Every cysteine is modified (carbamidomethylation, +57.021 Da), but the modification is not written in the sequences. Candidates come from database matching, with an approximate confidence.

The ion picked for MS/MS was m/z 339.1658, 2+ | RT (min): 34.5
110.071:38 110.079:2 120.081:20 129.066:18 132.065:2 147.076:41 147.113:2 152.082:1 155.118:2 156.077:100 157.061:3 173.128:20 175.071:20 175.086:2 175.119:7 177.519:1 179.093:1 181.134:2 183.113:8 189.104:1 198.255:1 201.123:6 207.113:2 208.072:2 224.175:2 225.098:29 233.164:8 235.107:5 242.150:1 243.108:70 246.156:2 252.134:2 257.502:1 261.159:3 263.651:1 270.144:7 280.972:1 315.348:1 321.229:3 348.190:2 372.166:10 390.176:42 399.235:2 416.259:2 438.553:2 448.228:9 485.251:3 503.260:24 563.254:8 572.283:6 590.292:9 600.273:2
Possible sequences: {"SSLFSH": "confident, 99%"}
Modified residues: none | Calculated mass: 676.3180 Da | Error: -1.5 ppm | Observed mass: 676.317 Da | Order not fixed by the main ion series: none
Identified fragments: 110.071 is immonium H | 120.081 is immonium F | 147.076 is a2 | 156.077 is y1 | 157.061 is b2-H2O | 173.128 is int(SL-CO) | 175.071 is b2 | 183.113 is int(SL-H2O) | 201.123 is int(SL) | 207.113 is int(FS-CO) | 225.098 is y2-H2O | 233.164 is int(LF-CO) | 235.107 is int(FS) | 243.108 is y2 | 252.134 is y4²⁺ | 261.159 is int(LF) | 270.144 is b3-H2O | 348.190 is int(SLF) | 372.166 is y3-H2O | 390.176 is y3 | 485.251 is y4-H2O | 503.260 is y4 | 572.283 is y5-H2O | 590.292 is y5

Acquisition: Origin (species): Homo sapiens. Peptides were fragmented with HCD.